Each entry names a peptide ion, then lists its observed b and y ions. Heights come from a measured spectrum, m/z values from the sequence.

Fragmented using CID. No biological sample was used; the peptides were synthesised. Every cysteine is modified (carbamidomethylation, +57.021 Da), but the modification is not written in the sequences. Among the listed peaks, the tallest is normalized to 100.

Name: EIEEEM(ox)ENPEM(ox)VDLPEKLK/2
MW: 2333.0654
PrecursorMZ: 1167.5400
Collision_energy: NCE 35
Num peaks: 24
388.29 13 y3
517.33 9 y4
614.39 70 y5
727.47 100 y6
777.30 4 b6
842.50 30 y7
906.34 9 b7
917.43 9 y15^2
941.57 22 y8
981.96 17 y16^2
1020.38 17 b8
1037.95 9 b17^2
1046.48 13 y17^2
1088.60 17 y9
1094.49 30 b18^2
1246.48 9 b10
1314.70 61 y11
1393.51 4 b11
1428.74 30 y12
1492.58 9 b12
1557.78 9 y13
1607.61 17 b13
1704.82 9 y14
1720.69 13 b14

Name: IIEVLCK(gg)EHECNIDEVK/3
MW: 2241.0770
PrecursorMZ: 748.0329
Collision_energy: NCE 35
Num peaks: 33
227.18 9 b2
246.18 5 y2
356.22 14 b3
375.22 3 y3
439.21 1 y7^2
455.29 14 b4
490.25 3 y4
503.73 1 y8^2
550.29 2 b8^2
568.37 6 b5
572.26 9 y9^2
603.33 2 y5
618.82 5 b9^2
636.78 8 y10^2
683.35 2 b10^2
717.38 5 y6
728.40 4 b6
757.85 10 y11^2
820.38 3 b12^2
837.86 91 y12^2
876.92 3 b13^2
877.41 4 y7
894.41 61 y13^2
934.44 9 b14^2
943.94 87 y14^2
970.54 3 b7
998.96 36 b15^2
1006.45 4 y8
1008.46 100 y15^2
1048.49 5 b16^2
1065.00 18 y16^2
1099.58 2 b8
1143.51 2 y9

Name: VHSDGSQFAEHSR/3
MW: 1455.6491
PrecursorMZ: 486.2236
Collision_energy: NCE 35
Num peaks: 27
175.12 3 y1
200.11 1 y3^2
220.10 4 b4^2
237.13 18 b2
262.15 3 y2
292.13 1 b6^2
300.15 3 y5^2
324.17 5 b3
373.68 4 y6^2
399.21 7 y3
429.69 5 b8^2
437.71 2 y7^2
439.19 3 b4
465.21 4 b9^2
481.23 1 y8^2
509.74 9 y9^2
528.25 9 y4
529.73 3 b10^2
567.25 7 y10^2
583.25 2 b6
598.26 1 b11^2
599.29 10 y5
610.77 100 y11^2
679.30 1 y12^2
711.31 6 b7
746.36 5 y6
858.37 2 b8

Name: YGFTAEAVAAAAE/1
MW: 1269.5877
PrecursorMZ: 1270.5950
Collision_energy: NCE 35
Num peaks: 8
669.29 2 b6
731.36 1 y8
740.33 5 b7
839.39 17 b8
910.43 24 b9
981.47 57 b10
1052.50 100 b11
1123.54 90 b12

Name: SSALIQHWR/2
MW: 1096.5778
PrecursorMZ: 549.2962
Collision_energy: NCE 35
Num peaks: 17
175.07 6 b2
246.11 19 b3
313.66 6 y4^2
359.19 32 b4
361.20 48 y2
370.20 8 y5^2
426.75 37 y6^2
462.26 49 y7^2
472.28 14 b5
498.26 48 y3
505.78 14 y8^2
600.34 3 b6
626.32 100 y4
737.39 26 b7
739.40 84 y5
852.48 16 y6
923.52 18 y7

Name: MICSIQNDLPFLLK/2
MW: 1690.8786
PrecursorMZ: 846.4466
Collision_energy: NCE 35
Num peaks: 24
245.13 1 b2
260.20 5 y2
373.28 6 y3
405.16 10 b3
492.19 5 b4
520.35 4 y4
600.85 1 y10^2
605.28 11 b5
617.40 100 y5
724.38 86 y12^2
730.49 21 y6
733.34 10 b6
780.93 5 y13^2
959.56 36 y8
962.41 13 b8
1075.49 35 b9
1087.61 72 y9
1172.54 2 b10
1200.70 12 y10
1287.73 22 y11
1319.61 5 b11
1432.70 10 b12
1447.76 7 y12
1545.78 10 b13

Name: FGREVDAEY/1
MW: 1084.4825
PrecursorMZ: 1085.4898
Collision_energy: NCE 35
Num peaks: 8
361.20 3 b3
490.24 4 b4
589.31 4 b5
704.34 100 b6
775.37 6 b7
881.40 3 y7
904.42 26 b8
938.42 1 y8

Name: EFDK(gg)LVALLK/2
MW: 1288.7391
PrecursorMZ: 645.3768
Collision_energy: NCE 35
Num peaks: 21
260.20 61 y2
277.12 1 b2
373.28 43 y3
374.19 9 b5^2
392.15 1 b3
444.32 100 y4
449.81 23 y7^2
507.32 22 y8^2
515.78 1 b8^2
543.39 48 y5
572.32 1 b9^2
580.86 14 y9^2
634.28 3 b4
656.47 36 y6
747.37 7 b5
846.44 21 b6
898.61 11 y7
917.47 12 b7
1013.64 38 y8
1030.56 26 b8
1143.64 21 b9

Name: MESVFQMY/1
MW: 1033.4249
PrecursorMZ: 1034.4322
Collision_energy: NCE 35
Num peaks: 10
313.12 3 y2
348.12 5 b3
441.18 13 y3
447.19 9 b4
588.25 29 y4
594.26 6 b5
687.32 21 y5
722.32 38 b6
774.35 11 y6
853.36 100 b7

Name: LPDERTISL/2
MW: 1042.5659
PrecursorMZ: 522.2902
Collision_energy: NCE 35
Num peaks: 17
211.14 3 b2
219.13 10 y2
326.17 2 b3
356.68 4 b6^2
413.23 6 b7^2
433.27 3 y4
455.21 1 b4
456.74 18 b8^2
465.75 100 y8^2
589.37 3 y5
611.31 1 b5
712.36 5 b6
718.41 5 y6
825.45 16 b7
833.44 16 y7
912.48 2 b8
930.49 10 y8

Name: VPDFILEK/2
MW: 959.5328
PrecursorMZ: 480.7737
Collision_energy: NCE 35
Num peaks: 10
197.13 3 b2
312.16 1 b3
389.24 1 y3
431.24 100 y7^2
459.22 1 b4
502.32 1 y4
649.39 3 y5
764.42 13 y6
814.43 2 b7
861.47 14 y7

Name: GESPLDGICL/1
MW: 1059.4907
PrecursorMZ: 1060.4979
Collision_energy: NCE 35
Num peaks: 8
484.24 2 b5
577.27 6 y5
599.27 16 b6
656.29 4 b7
769.37 100 b8
787.40 69 y7
874.43 30 y8
929.40 41 b9

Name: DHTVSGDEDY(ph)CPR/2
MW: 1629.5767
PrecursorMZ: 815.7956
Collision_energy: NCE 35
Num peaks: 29
253.09 17 b2
272.17 2 y2
354.14 9 b3
432.20 6 y3
453.21 6 b4
460.15 3 y6^2
517.67 3 y7^2
540.24 7 b5
589.69 2 y9^2
597.26 3 b6
600.20 2 b10^2
639.23 3 y10^2
675.23 27 y4
680.21 3 b11^2
689.75 5 y11^2
712.29 12 b7
728.74 8 b12^2
758.28 37 y12^2
790.26 9 y5
841.33 3 b8
919.30 9 y6
956.36 10 b9
1034.33 9 y7
1091.35 39 y8
1178.38 100 y9
1199.39 4 b10
1277.45 32 y10
1359.42 3 b11
1378.50 28 y11

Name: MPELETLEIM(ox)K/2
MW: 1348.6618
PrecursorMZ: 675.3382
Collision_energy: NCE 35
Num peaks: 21
229.10 4 b2
294.15 7 y2
358.14 19 b3
407.23 12 y3
440.23 1 y7^2
471.23 10 b4
536.27 29 y4
561.29 6 y9^2
600.27 22 b5
609.82 100 y10^2
649.36 19 y5
701.32 5 b6
750.41 36 y6
814.40 9 b7
879.45 38 y7
943.44 14 b8
992.53 28 y8
1056.53 7 b9
1121.58 19 y9
1203.56 9 b10
1218.63 11 y10